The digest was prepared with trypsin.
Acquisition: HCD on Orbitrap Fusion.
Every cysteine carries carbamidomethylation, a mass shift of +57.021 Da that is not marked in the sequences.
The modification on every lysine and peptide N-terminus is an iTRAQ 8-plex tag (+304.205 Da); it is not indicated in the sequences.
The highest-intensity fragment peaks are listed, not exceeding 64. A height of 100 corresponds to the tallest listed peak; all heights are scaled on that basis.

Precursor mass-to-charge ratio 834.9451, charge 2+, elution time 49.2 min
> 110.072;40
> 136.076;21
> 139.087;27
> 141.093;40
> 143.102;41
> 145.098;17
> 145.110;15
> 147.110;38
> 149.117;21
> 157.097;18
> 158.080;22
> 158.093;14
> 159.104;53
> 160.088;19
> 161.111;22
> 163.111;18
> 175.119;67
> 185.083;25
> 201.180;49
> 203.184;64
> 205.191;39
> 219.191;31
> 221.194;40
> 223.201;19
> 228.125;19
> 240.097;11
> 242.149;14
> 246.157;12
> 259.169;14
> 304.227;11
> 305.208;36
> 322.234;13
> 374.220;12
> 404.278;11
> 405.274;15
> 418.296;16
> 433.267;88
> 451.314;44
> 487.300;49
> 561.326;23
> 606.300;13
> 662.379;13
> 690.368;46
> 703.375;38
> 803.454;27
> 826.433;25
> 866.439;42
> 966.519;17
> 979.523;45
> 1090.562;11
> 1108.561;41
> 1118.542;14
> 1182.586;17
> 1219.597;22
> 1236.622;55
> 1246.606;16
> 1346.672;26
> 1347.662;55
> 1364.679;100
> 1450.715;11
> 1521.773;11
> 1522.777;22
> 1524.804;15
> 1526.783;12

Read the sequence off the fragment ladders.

The precursor, m/z 834.9451 with charge state 2+, has neutral mass 1667.876 Da.

y series, reading in from the C-terminus, initial value water plus a proton (19.018):
y1 175.119: +156.101 = R
y2 246.157: +71.038 = A
y3 374.220: +128.063 = Q
y4 487.300: +113.080 = L/I
y6 703.375: +216.075 = a gap (could be D + T, or E + S, in either order)
y7 866.439: +163.064 = Y
y8 979.523: +113.084 = L/I
y9 1108.561: +129.038 = E
y10 1236.622: +128.061 = Q
Mass difference, last y ion to MH+: 432.26 = Q with the terminal +304.21

Stepping through the b ions from the N-terminus, beginning from a proton (1.007):
b1 433.267: +432.260 = Q with the terminal +304.21
b2 561.326: +128.059 = Q
b3 690.368: +129.042 = E
b4 803.454: +113.086 = L/I
b5 966.519: +163.065 = Y
b7 1182.586: +216.067 = a gap (could be D + T, or E + S, in either order)

Together the steps give QQELY{216.067}LQAR, with each open stretch written as its mass. Any L could be I.

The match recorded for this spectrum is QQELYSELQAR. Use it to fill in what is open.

SE accounts for the 216.067 gap (calc. 216.075).
Peptide mass: 1667.879 Da (calculated).

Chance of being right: 99%
Matched peaks: b1 = 433.267, y1 = 175.119, y10 = 1236.622, y4 = 487.300, b3 = 690.368, y8 = 979.523, y7 = 866.439, y9 = 1108.561, y6 = 703.375, b4 = 803.454, precursor-NH3 2+ = 826.433, b2 = 561.326, y10-NH3 = 1219.597, imm(Y) = 136.076, b5 = 966.519, b7 = 1182.586, a1 = 405.274, y1-NH3 = 158.093, a3 = 662.379, y3 = 374.220, y2 = 246.157, y9-H2O = 1090.562